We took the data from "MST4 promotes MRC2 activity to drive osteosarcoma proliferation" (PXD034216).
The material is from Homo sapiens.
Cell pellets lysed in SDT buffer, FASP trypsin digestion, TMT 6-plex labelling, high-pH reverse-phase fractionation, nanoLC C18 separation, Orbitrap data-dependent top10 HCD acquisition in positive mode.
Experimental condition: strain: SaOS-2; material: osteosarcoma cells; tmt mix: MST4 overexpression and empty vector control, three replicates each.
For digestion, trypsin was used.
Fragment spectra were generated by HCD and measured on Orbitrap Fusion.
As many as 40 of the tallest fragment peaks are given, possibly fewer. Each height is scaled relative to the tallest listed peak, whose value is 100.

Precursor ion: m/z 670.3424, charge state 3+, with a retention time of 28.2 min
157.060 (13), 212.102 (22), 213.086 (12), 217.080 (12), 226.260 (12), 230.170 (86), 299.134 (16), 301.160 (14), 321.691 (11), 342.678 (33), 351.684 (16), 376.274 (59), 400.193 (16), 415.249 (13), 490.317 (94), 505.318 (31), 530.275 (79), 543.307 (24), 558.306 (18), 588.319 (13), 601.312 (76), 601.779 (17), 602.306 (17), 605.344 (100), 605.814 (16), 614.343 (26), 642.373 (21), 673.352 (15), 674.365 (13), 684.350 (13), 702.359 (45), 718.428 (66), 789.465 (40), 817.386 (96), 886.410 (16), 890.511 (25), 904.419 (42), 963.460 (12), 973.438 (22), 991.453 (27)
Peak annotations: 376.274 -> y1, 490.317 -> y2, 605.344 -> y3, 718.428 -> y4, 789.465 -> y5, 890.511 -> y6, 415.249 -> b3, 530.275 -> b4, 601.312 -> b5, 702.359 -> b6, 817.386 -> b7, 904.419 -> b8, 991.453 -> b9, 588.319 -> y3-NH3, 684.350 -> b6-H2O, 886.410 -> b8-H2O, 973.438 -> b9-H2O, 674.365 -> a6, 963.460 -> a9, 217.080 -> internal-TD, 230.170 -> cleaved tag
Best match: [+229.1629]-AGGDATDSSQTALDNK[+229.1629] (prob. 99%)
Calculated monoisotopic mass: 2008.0115 Da
Precursor mass error: -3.0 ppm
Share of listed intensity explained: 73%
Stretches of unproven order: A1-G3